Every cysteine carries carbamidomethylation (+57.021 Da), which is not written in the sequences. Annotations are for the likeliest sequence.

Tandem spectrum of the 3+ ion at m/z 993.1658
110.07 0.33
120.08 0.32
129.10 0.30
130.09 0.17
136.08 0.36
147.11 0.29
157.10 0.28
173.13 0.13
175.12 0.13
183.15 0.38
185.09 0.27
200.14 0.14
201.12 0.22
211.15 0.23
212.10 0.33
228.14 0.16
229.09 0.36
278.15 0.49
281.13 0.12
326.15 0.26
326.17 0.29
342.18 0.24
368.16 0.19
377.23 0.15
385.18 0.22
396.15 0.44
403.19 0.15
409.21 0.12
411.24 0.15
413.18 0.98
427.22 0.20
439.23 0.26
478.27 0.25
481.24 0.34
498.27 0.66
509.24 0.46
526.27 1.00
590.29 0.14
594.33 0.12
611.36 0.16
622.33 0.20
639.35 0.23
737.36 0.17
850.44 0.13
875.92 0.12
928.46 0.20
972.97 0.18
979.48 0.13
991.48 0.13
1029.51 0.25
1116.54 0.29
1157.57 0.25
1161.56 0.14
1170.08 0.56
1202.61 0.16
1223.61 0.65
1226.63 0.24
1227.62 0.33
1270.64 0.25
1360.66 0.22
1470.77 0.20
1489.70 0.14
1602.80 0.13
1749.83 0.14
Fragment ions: 147.11: y1 +K, 278.15: y2 +M, 377.23: y3 +V, 478.27: y4 +T, 1223.61: y10, 1360.66: y11 +H, 1489.70: y12 +E, 1602.80: y13 +L, 1170.08: y19^2, 1226.63: y20^2 +I, 185.09: b2 +SP, 413.18: b4 +NN, 526.27: b5 +I, 639.35: b6 +I, 129.10: y1-H2O, 130.09: y1-NH3, 1161.56: y19-NH3^2, 281.13: b3-H2O, 396.15: b4-NH3, 509.24: b5-NH3, 622.33: b6-NH3, 1470.77: b13-H2O, 157.10: a2, 385.18: a4, 498.27: a5, 183.15: internal-IP-CO, 200.14: internal-NI-CO, 211.15: internal-IP, 212.10: internal-PN, 228.14: internal-NI, 229.09: internal-NN, 326.15: internal-PNN, 326.17: internal-PID, 342.18: internal-NNI, 427.22: internal-PIDT, 439.23: internal-PNNI, 590.29: internal-PIDTY, 737.36: internal-PIDTYF, 110.07: Imm-H, 120.08: Imm-F, 136.08: Imm-Y
Potential peptides:
- SPNNIIPIDTYFLEHPEENYLTVMK (99%)
Molecular formula: C136H205N31O42S
Theoretical neutral mass: 2976.4579 Da
Mass error: +5.9 ppm
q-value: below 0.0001
From protein: Replication protein A subunit (RFA1, Q5ACX4)
Taxon: Candida albicans
Observed mass: 2976.476 Da
Order not fixed by the main ion series: S1-P2, P7-F12, P16-L21
Another precursor seems to contribute: VTSDISLIQTGFDIASYR (2+, m/z 993.52): 175.12: y1, 201.12: b2, 403.19: b4, 928.46: y8, 1029.51: y9, 1157.57: y10, 1270.64: y11

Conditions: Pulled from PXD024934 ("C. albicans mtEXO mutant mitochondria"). Material from Candida albicans was analysed. Recorded for this sample: material: isolated mitochondria; extract: FASP trypsin digest. Protease: trypsin. Spectra from LTQ Orbitrap Elite, fragmentation method HCD.